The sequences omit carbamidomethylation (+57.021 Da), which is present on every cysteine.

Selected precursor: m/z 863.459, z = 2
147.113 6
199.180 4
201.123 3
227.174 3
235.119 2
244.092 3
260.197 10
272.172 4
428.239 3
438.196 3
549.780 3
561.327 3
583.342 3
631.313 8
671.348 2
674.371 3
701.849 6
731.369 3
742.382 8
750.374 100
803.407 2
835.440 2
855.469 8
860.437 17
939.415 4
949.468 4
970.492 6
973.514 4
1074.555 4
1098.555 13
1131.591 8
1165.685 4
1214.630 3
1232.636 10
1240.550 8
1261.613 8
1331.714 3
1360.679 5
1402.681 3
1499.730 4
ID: LIPPQDILCDVSDLK (0.90)
Modifications: only the fixed ones
Calculated monoisotopic mass: 1724.9019 Da
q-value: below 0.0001
Protein's organism: Bos taurus
Observed mass: 1724.903 Da
Peak labels: 147.113 is y1+ +K | 260.197 is y2+ +L | 561.327 is y5+ +VSD | 949.468 is y8+ +LCD | 1402.681 is y12+ | 701.849 is y12++ | 1499.730 is y13+ +P | 750.374 is y13++ | 227.174 is b2+ +LI | 199.180 is a2+ | 244.092 is int. QD | 438.196 is int. PPQD

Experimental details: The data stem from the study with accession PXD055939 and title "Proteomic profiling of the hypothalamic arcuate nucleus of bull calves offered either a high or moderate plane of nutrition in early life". Sample organism: Bos taurus. Experimental condition: material: hypothalamic arcuate nucleus. Protein digestion was performed with trypsin. Measured on Q Exactive HF (HCD).